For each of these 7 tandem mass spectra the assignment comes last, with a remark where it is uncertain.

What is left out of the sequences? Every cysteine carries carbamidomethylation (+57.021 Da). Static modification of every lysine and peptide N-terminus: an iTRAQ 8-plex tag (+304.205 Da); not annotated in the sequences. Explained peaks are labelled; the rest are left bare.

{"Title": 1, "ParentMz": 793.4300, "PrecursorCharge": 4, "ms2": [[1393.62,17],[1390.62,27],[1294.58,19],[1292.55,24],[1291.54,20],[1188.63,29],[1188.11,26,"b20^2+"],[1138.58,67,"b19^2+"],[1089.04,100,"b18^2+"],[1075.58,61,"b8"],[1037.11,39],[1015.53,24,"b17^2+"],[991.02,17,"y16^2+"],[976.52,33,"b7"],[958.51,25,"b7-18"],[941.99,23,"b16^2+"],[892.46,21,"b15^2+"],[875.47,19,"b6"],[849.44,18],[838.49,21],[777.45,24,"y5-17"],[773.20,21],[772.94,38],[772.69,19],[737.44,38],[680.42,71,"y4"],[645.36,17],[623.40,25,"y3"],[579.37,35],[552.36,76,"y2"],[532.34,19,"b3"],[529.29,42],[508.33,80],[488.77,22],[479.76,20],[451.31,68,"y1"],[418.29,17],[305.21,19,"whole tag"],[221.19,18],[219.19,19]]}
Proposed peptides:
- GGIIDDTVITNAGDHVFM[Oxidation]VVNGATK at M+2 (prob. 0.90)
- GGIIDDTVITNAGDHVFM[Oxidation]VVN[Deamidated]GATK at M+1 (prob. 0.05)
The 1 Da shift has two readings: isotope or deamidation.
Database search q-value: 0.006
Organism: Phaeodactylum tricornutum

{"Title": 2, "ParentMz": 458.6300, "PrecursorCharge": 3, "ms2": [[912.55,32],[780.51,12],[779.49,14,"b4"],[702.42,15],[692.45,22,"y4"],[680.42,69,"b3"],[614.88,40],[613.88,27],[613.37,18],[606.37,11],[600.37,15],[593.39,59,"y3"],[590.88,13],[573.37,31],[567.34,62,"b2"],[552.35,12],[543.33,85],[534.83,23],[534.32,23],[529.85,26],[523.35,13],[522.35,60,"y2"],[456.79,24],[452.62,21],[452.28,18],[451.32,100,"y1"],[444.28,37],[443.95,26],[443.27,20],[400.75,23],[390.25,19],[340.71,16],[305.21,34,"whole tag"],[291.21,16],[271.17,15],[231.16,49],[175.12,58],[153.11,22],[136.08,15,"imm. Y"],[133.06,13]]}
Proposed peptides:
- VYIVAAK at M+2 (prob. 0.99)
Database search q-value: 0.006
Organism: Phaeodactylum tricornutum

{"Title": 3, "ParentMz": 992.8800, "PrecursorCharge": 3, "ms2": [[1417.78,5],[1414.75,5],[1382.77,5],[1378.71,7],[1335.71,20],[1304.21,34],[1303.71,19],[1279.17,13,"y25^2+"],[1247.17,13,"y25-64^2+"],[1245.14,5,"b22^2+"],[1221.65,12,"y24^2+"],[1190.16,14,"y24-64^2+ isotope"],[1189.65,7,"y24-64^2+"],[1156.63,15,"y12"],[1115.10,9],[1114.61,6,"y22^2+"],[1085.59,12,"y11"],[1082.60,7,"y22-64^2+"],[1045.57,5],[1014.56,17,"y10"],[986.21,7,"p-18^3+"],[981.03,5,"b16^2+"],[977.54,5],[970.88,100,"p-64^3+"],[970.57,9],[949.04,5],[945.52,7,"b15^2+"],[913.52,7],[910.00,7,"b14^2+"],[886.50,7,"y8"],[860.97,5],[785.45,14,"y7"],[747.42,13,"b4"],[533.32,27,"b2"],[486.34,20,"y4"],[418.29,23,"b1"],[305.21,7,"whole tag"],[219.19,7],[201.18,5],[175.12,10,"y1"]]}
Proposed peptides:
- LDVDTARPLLSM[Oxidation]SVAAGATPSDLVVR at M+2 (prob. 0.90)
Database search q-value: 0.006
Organism: Phaeodactylum tricornutum

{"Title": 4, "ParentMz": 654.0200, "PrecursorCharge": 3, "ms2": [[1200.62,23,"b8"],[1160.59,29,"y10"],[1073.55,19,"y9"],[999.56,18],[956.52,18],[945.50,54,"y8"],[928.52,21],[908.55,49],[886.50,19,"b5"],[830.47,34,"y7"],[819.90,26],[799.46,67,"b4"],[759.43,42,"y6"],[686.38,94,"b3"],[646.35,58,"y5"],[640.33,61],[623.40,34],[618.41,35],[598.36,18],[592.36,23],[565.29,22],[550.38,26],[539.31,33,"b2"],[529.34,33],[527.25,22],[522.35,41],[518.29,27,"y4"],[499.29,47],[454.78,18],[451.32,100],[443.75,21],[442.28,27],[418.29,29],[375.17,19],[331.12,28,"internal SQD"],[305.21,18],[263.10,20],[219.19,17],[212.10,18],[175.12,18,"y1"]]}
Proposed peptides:
- SFFISQDAIQTIQ[Deamidated]R at M+1 (prob. 0.70)

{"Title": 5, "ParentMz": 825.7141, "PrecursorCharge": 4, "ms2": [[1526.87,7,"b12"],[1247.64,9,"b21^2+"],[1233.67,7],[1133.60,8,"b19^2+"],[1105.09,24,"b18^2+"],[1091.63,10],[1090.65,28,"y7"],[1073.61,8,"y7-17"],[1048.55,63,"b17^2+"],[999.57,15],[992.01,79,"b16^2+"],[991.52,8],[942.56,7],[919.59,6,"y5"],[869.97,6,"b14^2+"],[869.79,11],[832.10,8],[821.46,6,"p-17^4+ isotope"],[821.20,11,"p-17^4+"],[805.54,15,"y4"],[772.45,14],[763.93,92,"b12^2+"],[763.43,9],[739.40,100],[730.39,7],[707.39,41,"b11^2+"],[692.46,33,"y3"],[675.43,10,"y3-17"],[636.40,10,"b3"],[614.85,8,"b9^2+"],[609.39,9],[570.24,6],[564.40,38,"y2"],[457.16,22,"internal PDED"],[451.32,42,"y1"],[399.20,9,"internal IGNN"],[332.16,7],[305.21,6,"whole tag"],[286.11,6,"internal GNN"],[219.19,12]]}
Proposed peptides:
- AFLPGSHLTGQLPDEDLIGNNLQLK at M+1 (prob. 0.98)
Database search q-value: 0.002
Organism: Phaeodactylum tricornutum

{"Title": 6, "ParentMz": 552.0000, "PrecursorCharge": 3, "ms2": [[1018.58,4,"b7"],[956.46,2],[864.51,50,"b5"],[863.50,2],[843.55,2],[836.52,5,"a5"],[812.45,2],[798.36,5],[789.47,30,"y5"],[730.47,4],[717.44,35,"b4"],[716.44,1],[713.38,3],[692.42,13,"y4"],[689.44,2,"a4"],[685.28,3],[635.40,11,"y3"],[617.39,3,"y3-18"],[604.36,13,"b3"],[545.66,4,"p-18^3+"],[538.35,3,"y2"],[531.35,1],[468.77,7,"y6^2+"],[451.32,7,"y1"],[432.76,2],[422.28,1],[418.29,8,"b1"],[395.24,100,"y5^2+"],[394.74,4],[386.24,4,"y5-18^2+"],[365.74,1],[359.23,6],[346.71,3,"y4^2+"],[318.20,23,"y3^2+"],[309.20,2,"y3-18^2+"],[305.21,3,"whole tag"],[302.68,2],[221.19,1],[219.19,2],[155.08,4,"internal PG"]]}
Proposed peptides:
- IGELFPGPSK at M+1 (prob. 0.99)
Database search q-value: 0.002
Organism: Phaeodactylum tricornutum

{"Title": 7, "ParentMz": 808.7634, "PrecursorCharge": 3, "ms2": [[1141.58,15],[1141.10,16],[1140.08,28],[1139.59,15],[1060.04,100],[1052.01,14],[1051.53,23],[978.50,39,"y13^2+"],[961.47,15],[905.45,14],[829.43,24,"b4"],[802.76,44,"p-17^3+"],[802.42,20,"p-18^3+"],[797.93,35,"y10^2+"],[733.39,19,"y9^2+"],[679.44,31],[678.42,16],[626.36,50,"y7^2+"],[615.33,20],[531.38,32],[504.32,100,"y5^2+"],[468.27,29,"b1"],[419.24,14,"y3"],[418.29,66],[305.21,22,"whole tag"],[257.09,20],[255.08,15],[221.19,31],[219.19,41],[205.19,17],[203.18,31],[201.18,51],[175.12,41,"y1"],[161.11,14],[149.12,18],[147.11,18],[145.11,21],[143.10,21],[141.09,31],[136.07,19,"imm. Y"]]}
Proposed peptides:
- YFVDEVDEDKRPFR at M+1 (prob. 0.85)
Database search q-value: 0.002
Organism: Phaeodactylum tricornutum

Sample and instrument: The sample was taken from Phaeodactylum tricornutum. The digest was prepared with trypsin. Measured on LTQ Orbitrap Velos.